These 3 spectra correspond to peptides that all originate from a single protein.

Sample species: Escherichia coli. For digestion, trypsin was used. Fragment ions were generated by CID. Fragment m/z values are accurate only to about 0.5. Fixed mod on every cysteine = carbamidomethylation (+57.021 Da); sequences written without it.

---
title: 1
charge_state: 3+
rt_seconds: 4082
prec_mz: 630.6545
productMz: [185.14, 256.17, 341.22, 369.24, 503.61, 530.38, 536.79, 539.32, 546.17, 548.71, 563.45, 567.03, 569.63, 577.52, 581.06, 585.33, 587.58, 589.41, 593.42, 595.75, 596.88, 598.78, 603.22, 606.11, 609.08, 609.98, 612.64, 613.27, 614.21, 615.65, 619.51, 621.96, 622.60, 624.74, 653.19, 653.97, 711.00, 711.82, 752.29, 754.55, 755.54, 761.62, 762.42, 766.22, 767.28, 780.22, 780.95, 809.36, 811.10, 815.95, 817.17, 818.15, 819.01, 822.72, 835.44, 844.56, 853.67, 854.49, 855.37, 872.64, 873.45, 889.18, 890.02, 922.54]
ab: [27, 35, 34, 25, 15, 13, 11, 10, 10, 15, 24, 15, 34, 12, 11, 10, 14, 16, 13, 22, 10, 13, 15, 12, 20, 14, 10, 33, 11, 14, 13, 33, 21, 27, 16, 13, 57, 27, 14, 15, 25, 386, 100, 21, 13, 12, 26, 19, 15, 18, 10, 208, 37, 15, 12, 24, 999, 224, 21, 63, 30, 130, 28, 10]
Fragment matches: 711.00 (y(12)²⁺), 761.62 (y(13)²⁺), 818.15 (y(14)²⁺), 853.67 (y(15)²⁺), 889.18 (y(16)²⁺), 185.14 (b(2)), 256.17 (b(3)), 369.24 (b(4)), 341.22 (a(4))
Sequences that fit: {"LAAITDWTAENVHHAIQ": "99%"}

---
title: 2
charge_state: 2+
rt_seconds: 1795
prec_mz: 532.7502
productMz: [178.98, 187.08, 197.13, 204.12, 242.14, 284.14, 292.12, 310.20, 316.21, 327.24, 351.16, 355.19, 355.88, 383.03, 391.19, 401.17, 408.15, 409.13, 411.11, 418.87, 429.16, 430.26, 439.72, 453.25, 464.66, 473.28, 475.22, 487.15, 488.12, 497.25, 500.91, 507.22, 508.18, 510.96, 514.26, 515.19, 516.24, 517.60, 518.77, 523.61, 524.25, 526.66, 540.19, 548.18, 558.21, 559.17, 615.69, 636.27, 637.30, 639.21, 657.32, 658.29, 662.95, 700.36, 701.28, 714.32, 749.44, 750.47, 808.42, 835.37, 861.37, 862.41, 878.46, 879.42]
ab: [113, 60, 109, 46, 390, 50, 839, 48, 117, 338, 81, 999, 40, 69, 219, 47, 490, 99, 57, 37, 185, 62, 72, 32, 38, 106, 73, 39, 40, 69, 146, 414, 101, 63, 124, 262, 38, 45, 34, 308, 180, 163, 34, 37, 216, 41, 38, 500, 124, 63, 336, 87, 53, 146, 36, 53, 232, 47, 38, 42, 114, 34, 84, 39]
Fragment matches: 204.12 (y(2)), 351.16 (y(3)), 408.15 (y(4)), 507.22 (y(5)), 636.27 (y(6)), 749.44 (y(7)), 878.46 (y(8)), 439.72 (y(8)²⁺), 497.25 (y(9)²⁺), 316.21 (b(3)), 429.16 (b(4)), 558.21 (b(5)), 657.32 (b(6)), 714.32 (b(7)), 861.37 (b(8)), 391.19 (y(4)-NH3), 411.11 (b(4)-H2O), 540.19 (b(5)-H2O), 639.21 (b(6)-H2O), 401.17 (a(4)), 523.61 (prec-H2O²⁺), 409.13 (y(4) 13C), 430.26 (b(4) 13C), 508.18 (y(5) 13C), 559.17 (b(5) 13C), 637.30 (y(6) 13C), 658.29 (b(6) 13C), 750.47 (y(7) 13C), 862.41 (b(8) 13C), 879.42 (y(8) 13C)
Sequences that fit: {"ADELEVGM[Oxidation]GK": "99%"}

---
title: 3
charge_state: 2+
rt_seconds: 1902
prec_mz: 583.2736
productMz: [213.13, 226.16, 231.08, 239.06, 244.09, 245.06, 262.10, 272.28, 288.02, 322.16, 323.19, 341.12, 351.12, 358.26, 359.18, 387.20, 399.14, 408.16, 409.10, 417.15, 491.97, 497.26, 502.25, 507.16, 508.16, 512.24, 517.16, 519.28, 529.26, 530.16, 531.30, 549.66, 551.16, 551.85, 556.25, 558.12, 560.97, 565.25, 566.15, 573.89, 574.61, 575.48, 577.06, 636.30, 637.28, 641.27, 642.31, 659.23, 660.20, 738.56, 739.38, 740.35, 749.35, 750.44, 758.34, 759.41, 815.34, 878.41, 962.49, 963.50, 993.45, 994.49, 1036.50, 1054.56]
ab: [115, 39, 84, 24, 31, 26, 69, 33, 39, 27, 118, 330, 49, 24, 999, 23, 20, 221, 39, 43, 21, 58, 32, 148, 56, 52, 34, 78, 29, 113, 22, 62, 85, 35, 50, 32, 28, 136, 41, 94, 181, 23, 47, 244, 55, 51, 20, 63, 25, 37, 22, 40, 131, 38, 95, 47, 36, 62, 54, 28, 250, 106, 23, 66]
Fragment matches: 351.12 (y(3)), 408.16 (y(4)), 507.16 (y(5)), 636.30 (y(6)), 749.35 (y(7)), 878.41 (y(8)), 993.45 (y(9)), 497.26 (y(9)²⁺), 288.02 (b(3)), 417.15 (b(4)), 530.16 (b(5)), 659.23 (b(6)), 758.34 (b(7)), 815.34 (b(8)), 962.49 (b(9)), 399.14 (b(4)-H2O), 512.24 (b(5)-H2O), 641.27 (b(6)-H2O), 740.35 (b(7)-H2O), 502.25 (a(5)), 409.10 (y(4) 13C), 508.16 (y(5) 13C), 531.30 (b(5) 13C), 637.28 (y(6) 13C), 642.31 (b(6)-H2O 13C), 660.20 (b(6) 13C), 750.44 (y(7) 13C), 759.41 (b(7) 13C), 963.50 (b(9) 13C), 994.49 (y(9) 13C)
Sequences that fit: {"TADELEVGM[Oxidation]GK": "99%"}

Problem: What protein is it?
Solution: Glutamate--tRNA ligase (gltX, Q8XBN2).

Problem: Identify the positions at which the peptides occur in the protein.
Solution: LAAITDWTAENVHHAIQ (395-411), TADELEVGMGK (413-423), ADELEVGMGK (414-423).

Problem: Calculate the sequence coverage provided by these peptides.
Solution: Sequence coverage is 6% (28 of 471 residues).